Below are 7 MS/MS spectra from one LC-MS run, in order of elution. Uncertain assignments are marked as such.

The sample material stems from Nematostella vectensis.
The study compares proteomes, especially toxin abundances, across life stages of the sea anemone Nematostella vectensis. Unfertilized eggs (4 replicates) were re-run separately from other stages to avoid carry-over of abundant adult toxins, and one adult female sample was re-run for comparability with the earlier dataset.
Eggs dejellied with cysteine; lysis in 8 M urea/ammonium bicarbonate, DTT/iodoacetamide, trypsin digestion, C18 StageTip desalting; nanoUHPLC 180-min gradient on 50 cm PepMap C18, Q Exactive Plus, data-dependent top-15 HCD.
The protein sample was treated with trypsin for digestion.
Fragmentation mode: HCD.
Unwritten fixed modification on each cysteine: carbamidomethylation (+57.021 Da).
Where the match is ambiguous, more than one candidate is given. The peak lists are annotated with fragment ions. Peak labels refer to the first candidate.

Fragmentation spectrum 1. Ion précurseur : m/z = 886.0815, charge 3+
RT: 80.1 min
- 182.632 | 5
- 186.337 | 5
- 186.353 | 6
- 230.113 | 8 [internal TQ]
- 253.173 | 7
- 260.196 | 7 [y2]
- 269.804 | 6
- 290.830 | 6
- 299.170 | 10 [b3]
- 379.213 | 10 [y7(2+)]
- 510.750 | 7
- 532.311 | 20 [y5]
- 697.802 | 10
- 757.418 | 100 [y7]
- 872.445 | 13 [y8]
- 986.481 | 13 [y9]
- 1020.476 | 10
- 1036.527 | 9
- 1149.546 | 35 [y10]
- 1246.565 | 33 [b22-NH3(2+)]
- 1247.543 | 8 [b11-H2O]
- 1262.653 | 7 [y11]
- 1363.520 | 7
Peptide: GLQFCNHSGYTQLYNDPQGNTLK as its M+1 isotope
Probability: 90%

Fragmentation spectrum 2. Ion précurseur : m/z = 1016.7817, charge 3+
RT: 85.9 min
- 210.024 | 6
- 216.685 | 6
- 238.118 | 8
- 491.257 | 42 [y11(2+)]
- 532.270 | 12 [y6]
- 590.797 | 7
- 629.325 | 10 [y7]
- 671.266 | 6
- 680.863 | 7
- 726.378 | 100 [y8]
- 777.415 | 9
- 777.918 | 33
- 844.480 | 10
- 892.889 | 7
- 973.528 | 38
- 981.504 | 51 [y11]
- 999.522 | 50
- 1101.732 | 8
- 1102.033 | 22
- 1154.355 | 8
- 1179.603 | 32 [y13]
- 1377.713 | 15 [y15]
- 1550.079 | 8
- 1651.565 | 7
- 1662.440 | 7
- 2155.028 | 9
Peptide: FNDDDDSSSGGGSMPSLPTPTPSAPPPSSGGK as its M+2 isotope
Probability: 60%

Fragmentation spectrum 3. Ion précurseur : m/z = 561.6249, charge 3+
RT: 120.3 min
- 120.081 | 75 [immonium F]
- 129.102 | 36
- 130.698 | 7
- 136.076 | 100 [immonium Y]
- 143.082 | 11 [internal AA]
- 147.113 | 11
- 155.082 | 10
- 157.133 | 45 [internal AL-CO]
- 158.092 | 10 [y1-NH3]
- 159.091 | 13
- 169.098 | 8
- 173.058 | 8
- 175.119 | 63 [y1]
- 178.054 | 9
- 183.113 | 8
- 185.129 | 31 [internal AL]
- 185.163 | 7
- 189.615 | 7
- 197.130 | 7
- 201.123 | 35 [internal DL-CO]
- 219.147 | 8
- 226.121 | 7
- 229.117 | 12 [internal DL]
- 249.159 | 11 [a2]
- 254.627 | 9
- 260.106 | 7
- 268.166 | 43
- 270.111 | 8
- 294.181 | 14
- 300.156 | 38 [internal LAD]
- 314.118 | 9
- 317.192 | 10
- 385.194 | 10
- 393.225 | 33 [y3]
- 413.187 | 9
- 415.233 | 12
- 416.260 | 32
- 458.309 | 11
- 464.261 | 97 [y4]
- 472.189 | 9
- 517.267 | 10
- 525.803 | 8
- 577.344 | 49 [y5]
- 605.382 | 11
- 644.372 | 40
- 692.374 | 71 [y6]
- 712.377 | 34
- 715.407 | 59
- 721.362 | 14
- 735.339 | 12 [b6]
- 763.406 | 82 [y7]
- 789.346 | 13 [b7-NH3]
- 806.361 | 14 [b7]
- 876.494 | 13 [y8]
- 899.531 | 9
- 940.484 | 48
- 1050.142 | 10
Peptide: YLNSEQALADLAAFR as its M+1 isotope
Probability: 99%

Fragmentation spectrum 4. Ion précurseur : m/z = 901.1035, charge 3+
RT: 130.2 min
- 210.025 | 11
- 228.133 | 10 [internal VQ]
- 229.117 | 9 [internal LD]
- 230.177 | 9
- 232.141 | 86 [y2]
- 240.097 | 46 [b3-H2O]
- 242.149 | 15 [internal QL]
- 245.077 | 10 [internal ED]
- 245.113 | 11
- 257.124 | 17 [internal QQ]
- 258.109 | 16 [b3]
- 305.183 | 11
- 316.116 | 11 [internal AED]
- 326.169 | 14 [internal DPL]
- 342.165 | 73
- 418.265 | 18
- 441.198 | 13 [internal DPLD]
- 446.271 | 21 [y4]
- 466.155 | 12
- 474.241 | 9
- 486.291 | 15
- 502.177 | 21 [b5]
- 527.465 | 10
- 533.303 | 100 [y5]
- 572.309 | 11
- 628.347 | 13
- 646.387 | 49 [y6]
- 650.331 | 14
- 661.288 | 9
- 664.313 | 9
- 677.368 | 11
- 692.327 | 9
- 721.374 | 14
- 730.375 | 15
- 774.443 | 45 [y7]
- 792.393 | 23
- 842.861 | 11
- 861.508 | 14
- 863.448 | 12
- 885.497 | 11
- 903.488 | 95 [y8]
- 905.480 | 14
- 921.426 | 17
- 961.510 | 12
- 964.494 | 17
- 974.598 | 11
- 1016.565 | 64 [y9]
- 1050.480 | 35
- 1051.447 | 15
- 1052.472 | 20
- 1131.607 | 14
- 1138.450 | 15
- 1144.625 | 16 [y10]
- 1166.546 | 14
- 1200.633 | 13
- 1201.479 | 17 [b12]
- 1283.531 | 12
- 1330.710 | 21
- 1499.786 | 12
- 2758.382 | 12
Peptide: EGAEDPLDDTGTVQQQLEQLSTIGR as its M+1 isotope
Probability: 90%

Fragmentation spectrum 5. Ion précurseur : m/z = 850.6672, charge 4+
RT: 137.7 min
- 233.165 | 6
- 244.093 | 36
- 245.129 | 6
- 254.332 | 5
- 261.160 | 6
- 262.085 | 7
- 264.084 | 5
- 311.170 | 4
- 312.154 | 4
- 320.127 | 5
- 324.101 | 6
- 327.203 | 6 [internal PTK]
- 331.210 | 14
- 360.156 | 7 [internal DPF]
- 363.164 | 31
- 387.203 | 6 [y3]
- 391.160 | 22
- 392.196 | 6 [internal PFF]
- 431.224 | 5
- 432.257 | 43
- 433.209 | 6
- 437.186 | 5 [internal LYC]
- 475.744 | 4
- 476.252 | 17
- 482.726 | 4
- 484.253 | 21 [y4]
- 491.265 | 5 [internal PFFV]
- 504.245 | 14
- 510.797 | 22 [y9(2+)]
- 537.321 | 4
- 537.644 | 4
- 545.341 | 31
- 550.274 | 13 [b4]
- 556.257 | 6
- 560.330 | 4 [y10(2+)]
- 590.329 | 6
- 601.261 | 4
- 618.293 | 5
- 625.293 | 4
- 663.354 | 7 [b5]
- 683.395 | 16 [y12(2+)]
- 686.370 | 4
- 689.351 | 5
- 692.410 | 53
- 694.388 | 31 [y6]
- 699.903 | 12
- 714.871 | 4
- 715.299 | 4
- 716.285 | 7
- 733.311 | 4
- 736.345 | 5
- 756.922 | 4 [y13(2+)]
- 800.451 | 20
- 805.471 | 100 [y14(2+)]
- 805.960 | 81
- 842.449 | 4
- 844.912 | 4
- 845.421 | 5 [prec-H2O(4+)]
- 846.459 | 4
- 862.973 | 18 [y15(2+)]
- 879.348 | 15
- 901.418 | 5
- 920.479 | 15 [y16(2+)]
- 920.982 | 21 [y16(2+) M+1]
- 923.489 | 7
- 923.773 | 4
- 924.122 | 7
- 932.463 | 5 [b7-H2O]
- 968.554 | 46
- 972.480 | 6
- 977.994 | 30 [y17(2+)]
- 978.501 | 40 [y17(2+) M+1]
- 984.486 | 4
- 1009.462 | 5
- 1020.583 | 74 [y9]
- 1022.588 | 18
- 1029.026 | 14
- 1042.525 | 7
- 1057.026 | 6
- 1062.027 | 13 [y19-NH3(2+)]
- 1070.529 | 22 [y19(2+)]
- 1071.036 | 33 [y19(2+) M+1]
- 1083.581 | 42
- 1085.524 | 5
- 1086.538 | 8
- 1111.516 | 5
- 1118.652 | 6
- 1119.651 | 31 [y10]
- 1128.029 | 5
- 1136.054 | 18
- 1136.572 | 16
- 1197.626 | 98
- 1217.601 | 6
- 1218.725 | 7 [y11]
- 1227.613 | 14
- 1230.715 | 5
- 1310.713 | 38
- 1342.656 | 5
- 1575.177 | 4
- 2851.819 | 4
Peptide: LLYCLWTCM(ox)GQDDDPFFVVPTKPLPPDR as its M+3 isotope
Probability: 70%
Alternative assignments: LLYCLWTCM(ox)GQ(deam)DDDPFFVVPTKPLPPDR as its M+2 isotope 15%

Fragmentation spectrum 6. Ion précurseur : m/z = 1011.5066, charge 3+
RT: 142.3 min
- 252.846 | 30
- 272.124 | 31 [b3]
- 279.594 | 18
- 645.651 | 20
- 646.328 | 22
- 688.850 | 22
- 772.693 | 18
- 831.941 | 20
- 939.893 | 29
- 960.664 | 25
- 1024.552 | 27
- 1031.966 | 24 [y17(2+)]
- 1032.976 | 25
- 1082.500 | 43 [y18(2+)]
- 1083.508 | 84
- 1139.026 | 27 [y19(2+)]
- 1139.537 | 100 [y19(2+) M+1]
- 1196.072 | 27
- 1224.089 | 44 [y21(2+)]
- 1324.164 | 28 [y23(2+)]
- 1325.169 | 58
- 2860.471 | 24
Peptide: EAAISLGLLTSEQFDEWVRPEDMLGPK as its M+1 isotope
Probability: 60%

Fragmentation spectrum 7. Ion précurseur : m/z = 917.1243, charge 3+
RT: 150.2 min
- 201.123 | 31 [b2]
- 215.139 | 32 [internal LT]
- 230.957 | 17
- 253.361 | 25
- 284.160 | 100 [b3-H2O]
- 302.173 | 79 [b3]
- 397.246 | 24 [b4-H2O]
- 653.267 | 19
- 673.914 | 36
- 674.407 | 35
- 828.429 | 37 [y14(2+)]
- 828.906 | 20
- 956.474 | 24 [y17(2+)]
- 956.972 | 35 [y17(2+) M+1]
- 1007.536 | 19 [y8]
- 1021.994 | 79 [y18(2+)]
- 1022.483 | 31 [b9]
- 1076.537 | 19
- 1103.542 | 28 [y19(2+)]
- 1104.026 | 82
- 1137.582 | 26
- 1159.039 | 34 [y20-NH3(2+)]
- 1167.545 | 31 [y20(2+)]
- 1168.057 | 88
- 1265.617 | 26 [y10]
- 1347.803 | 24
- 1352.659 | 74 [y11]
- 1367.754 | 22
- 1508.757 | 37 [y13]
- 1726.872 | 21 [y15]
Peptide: SLTLQYMANAFGVSEEFIDKELSR as its M+1 isotope
Probability: 98%